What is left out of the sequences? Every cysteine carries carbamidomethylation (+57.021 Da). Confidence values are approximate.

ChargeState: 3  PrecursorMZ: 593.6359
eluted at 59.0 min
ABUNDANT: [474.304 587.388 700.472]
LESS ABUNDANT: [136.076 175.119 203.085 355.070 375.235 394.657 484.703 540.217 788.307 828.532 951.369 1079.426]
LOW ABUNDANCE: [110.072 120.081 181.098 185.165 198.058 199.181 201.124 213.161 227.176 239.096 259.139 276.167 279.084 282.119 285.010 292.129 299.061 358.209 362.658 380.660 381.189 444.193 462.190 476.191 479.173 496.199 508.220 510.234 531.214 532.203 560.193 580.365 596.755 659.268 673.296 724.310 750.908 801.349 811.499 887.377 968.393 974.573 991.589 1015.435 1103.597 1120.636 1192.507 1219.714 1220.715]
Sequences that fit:
1. M(+15.99)MSGHVEYQILVVTR [possible]
2. MM(+15.99)SGHVEYQILVVTR [unlikely]
The site of the modification is ambiguous.
Protein's organism: Homo sapiens; Neutral mass: 1777.886 Da
Annotation, taking the likeliest candidate:
110.072 → imm H
136.076 → imm Y
175.119 → y1
185.165 → int(LV-CO)
199.181 → int(IL-CO)
201.124 → int(VT)
213.161 → int(LV)
227.176 → int(IL)
259.139 → y2-NH3
276.167 → y2
279.084 → b2
282.119 → int(SGH)
292.129 → int(YQ)
358.209 → y3-NH3
375.235 → y3
381.189 → int(SGHV)
394.657 → b7^2
474.304 → y4
476.191 → b8^2
496.199 → b5-CH4SO
531.214 → b9-H2O^2
532.203 → a5
540.217 → b9^2
560.193 → b5
587.388 → y5
596.755 → b10^2
659.268 → b6
700.472 → y6
724.310 → b7-CH4SO
750.908 → y13^2
788.307 → b7
811.499 → y7-NH3
828.532 → y7
887.377 → b8-CH4SO
951.369 → b8
974.573 → y8-NH3
991.589 → y8
1015.435 → b9-CH4SO
1079.426 → b9
1103.597 → y9-NH3
1120.636 → y9
1192.507 → b10
1219.714 → y10
1220.715 → y10+i

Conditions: Derived from Homo sapiens. The digestion used trypsin. Acquired with HCD fragmentation.